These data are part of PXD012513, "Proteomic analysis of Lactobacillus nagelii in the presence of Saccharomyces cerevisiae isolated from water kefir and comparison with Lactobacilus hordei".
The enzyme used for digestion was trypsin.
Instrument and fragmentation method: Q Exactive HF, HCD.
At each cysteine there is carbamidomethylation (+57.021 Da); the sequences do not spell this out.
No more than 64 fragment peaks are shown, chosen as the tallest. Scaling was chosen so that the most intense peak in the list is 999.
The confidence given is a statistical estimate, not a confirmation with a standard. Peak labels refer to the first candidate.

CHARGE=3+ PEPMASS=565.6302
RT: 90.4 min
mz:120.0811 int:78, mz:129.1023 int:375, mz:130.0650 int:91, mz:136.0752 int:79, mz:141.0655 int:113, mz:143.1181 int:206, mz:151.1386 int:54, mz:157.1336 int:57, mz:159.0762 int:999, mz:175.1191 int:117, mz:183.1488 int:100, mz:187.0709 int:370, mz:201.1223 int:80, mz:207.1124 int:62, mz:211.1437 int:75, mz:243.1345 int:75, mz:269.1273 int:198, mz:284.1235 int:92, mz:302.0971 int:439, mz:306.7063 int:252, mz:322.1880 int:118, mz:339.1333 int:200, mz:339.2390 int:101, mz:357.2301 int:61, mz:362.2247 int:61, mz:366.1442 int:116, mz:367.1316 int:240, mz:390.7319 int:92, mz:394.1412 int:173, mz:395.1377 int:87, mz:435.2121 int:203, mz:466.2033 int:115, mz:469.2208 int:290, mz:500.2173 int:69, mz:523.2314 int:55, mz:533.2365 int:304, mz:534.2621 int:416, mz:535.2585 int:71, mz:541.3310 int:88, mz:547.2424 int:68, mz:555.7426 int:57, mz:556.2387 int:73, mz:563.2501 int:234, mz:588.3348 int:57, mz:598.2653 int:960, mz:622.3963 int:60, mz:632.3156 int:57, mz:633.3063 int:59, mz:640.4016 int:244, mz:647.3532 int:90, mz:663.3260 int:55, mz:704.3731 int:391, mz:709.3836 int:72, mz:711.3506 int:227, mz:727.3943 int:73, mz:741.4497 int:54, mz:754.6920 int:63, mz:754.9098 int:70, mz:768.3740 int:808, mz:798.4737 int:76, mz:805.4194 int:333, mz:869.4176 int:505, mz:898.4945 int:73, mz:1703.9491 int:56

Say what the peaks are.
* 175.1191 = y1+ +R
* 322.1880 = y2+ +F
* 469.2208 = y3+ +M[+15.9949]
* 598.2653 = y4+ +E
* 711.3506 = y5+ +L
* 768.3740 = y6+ +G
* 869.4176 = y7+ +T
* 435.2121 = y7++
* 754.9098 = y13++
* 187.0709 = b2+ +DA
* 284.1235 = b3+ +P
* 727.3943 = b7+
* 647.3532 = y5-CH4SO+
* 704.3731 = y6-CH4SO+
* 805.4194 = y7-CH4SO+
* 709.3836 = b7-H2O+
* 159.0762 = a2+
* 183.1488 = int. PL-CO
* 201.1223 = int. TV
* 211.1437 = int. PL
* 243.1345 = int. LE
* 339.2390 = int. PLK
* 541.3310 = int. PLKTT
* 640.4016 = int. PLKTTV
* 120.0811 = imm. F

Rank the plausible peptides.
1. DAPLKTTVTGLEM[+15.9949]FR (99%)

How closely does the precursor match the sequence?
The m/z should be 565.6309 in theory, so the error is -1.3 ppm.